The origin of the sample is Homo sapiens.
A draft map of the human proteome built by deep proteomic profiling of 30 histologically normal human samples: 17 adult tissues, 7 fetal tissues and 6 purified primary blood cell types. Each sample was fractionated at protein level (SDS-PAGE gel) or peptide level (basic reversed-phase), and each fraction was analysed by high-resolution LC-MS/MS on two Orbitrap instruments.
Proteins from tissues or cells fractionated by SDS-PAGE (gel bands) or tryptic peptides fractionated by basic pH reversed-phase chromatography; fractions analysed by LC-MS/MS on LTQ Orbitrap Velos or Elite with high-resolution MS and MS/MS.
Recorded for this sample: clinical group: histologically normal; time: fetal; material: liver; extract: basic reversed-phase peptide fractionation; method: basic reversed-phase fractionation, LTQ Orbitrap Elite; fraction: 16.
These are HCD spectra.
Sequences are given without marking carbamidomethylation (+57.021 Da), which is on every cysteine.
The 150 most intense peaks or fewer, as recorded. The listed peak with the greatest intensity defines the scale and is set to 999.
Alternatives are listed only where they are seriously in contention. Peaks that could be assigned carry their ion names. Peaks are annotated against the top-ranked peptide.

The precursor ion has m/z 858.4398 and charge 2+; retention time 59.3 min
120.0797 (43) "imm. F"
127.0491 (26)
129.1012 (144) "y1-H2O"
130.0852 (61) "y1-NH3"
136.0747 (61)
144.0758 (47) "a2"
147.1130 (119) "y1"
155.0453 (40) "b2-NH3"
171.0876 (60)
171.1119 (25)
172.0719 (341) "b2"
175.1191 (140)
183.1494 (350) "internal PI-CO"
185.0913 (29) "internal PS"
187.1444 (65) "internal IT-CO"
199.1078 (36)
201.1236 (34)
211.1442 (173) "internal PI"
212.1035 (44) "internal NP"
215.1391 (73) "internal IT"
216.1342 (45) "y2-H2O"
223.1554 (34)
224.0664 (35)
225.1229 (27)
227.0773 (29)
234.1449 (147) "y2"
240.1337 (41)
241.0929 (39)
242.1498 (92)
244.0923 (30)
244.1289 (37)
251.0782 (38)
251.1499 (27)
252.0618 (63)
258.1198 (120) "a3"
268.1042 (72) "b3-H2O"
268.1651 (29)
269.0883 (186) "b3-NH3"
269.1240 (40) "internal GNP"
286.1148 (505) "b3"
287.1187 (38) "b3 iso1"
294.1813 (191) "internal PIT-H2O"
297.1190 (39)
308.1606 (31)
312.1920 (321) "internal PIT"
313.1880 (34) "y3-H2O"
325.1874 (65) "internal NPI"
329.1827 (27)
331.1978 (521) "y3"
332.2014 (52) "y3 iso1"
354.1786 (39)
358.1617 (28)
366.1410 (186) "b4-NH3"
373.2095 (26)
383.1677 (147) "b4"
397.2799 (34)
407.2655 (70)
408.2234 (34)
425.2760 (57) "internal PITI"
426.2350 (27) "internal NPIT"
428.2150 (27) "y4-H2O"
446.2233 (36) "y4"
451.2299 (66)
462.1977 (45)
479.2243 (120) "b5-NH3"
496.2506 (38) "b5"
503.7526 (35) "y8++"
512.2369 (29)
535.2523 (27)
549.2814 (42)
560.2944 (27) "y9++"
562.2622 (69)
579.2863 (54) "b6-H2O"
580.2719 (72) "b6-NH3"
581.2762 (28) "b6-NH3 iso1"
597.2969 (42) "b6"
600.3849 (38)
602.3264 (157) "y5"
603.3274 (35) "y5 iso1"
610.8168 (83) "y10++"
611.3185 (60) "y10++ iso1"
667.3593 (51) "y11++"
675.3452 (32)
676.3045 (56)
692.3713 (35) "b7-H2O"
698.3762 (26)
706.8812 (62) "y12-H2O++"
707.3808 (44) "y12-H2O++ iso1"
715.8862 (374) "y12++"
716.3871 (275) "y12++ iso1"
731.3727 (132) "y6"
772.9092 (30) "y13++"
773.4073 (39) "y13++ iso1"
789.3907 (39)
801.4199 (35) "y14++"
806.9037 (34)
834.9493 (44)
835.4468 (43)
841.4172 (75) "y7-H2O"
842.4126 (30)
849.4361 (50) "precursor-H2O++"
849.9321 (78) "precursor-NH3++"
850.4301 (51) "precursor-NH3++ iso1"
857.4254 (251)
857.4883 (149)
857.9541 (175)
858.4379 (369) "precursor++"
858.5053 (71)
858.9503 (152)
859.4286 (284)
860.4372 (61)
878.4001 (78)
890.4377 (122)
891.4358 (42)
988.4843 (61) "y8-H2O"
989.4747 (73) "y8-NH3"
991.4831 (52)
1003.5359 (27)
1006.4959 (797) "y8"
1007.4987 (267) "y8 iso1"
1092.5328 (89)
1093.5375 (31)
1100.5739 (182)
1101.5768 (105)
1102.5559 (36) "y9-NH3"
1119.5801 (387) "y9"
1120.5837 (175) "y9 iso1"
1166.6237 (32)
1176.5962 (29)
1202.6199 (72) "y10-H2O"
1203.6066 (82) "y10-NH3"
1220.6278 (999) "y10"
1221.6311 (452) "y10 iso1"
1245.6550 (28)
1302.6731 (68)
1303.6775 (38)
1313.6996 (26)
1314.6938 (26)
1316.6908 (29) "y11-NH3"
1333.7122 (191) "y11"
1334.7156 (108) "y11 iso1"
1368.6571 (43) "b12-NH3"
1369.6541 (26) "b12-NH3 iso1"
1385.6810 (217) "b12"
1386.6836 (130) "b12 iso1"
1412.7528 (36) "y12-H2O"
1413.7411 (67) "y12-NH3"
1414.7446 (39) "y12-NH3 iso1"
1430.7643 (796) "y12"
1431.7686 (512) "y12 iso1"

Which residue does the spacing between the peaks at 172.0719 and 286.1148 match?
That is a gap of 114.0429, so it matches asparagine (N) (residue mass 114.0429).

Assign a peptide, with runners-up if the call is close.
NGNPITIFQERDPSK
Probability correct: 99%

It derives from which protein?
Glyceraldehyde-3-phosphate dehydrogenase (GAPDH, P04406), residues 70 to 84.

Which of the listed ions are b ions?
b2, b3, b4, b5, b6 and b12.